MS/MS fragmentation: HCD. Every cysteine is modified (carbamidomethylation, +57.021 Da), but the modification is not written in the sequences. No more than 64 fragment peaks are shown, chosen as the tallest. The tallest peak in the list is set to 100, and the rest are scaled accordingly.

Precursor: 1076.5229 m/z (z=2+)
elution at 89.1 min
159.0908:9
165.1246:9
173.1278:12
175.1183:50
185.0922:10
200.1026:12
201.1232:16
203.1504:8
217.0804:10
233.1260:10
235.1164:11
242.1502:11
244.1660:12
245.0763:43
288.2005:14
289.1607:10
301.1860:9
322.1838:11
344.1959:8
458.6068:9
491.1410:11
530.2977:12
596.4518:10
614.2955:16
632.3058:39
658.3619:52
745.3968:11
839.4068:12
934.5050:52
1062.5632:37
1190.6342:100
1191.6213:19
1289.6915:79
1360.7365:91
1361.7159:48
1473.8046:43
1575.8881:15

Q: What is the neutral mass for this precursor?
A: The expression (m/z − 1.00728) × 2 evaluates to 2151.031 Da.

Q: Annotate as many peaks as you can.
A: 175.1183 = y1, 217.0804 = a2, 242.1502 = internal-IQ, 245.0763 = b2, 288.2005 = y2, 491.1410 = b4, 530.2977 = y4, 658.3619 = y5, 934.5050 = y7, 1062.5632 = y8, 1190.6342 = y9, 1289.6915 = y10, 1360.7365 = y11, 1473.8046 = y12

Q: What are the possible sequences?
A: DEMDSTLAVQQYIQQNIR (0.99)

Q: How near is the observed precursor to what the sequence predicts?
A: m/z (calc) = 1076.5206; error = +2.1 ppm.

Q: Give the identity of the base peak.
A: m/z 1190.6342: y9, the last 9 residues (QQYIQQNIR), charge 1+.

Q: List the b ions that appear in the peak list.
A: b2 and b4.